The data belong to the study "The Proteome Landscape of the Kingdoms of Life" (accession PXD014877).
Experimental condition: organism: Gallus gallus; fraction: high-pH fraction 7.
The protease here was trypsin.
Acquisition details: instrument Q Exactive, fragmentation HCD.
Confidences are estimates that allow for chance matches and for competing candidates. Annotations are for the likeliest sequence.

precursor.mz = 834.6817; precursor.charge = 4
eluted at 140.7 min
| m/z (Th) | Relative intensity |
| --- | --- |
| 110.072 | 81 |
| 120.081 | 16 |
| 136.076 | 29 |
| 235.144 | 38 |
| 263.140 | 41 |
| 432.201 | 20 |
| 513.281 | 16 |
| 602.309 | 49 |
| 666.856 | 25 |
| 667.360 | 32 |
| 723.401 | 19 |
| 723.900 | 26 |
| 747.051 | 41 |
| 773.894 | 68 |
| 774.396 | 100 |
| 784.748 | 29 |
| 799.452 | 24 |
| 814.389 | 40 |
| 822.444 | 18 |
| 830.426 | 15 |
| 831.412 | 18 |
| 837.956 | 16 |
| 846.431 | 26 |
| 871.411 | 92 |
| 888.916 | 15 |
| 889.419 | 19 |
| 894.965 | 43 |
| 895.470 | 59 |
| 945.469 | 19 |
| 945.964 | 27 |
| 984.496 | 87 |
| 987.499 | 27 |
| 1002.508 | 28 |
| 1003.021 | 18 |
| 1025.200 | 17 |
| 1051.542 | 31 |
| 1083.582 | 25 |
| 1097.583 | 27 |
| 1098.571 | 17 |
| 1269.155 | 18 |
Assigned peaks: 432.20 -> y3+, 602.31 -> y5+, 814.39 -> y7+, 871.41 -> y8+, 984.50 -> y9+, 1097.58 -> y10+, 773.89 -> y14++, 831.41 -> y15++, 888.92 -> y16++, 945.47 -> y17++, 1025.20 -> y28+++, 263.14 -> b2+, 513.28 -> b4+, 1051.54 -> b9+, 667.36 -> b12++, 723.90 -> b13++, 837.96 -> b15++, 895.47 -> b16++, 987.50 -> b18++, 747.05 -> b20+++, 784.75 -> b21+++, 822.44 -> b22+++, 235.14 -> a2+, 830.43 -> precursor-NH3++++, 110.07 -> immonium H, 136.08 -> immonium Y, 774.40 -> y14++ isotope, 889.42 -> y16++ isotope, 945.96 -> y17++ isotope
Sequence: YVLHTK(cm)PGPGPQLLDDPSQHLLGPDGLPC(cam)R
Confidence in the match: 0.35
Alternative assignments: none